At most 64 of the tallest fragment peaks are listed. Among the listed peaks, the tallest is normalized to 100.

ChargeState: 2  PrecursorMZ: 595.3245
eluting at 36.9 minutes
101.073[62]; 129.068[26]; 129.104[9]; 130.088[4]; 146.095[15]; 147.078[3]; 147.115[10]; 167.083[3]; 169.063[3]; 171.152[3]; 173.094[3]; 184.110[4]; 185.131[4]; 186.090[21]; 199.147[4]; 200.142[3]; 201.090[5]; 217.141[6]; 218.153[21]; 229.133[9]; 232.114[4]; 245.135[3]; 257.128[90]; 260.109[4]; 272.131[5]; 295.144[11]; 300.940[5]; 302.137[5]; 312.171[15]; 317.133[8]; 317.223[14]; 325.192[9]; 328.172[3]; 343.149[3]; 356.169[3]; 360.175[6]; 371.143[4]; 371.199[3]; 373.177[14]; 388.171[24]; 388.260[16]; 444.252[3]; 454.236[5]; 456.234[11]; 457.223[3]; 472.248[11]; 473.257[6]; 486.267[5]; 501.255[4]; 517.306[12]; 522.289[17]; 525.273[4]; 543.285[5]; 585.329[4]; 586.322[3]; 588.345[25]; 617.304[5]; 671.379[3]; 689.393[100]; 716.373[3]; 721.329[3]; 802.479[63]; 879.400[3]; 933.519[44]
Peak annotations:
y1 +K: 147.115
y2 +A: 218.153
y3 +V: 317.223
y4 +A: 388.260
y5 +E: 517.306
y6 +A: 588.345
y7 +T: 689.393
y8 +I: 802.479
y9 +M: 933.519
b2 +AG: 129.068
b3 +Q: 257.128
b4 +M: 388.171
b5 +I: 501.255
y1-H2O: 129.104
y1-NH3: 130.088
y2-H2O: 200.142
y7-H2O: 671.379
y10-H2O^2+: 522.289
b4-NH3: 371.143
a2: 101.073
a3: 229.133
a4: 360.175
p-H2O^2+: 586.322
internal TA: 173.094
internal GQ: 186.090
internal AE: 201.090
internal MI-CO: 217.141
internal QM-CO: 232.114
internal MI: 245.135
internal QM: 260.109
internal TAE: 302.137
internal GQM: 317.133
internal AEAV: 371.199
internal TAEA: 373.177
Likeliest peptide: AGQMITAEAVAK
Confidence: firm, 99%
Alternatives: nothing close
Modifications: none
Formula: C50H88N14O17S
Calculated mass: 1188.6173 Da
Mass error: +14.4 ppm
Intensity explained: 80%
Cleavages seen: 10 of 11
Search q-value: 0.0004

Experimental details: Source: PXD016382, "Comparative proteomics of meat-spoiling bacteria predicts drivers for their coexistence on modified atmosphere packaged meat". Recorded for this sample: material: bacterial cells; medium: meat simulation medium; time: exponential growth phase. The sample was digested using trypsin. Data were collected with HCD fragmentation on Q Exactive HF-X.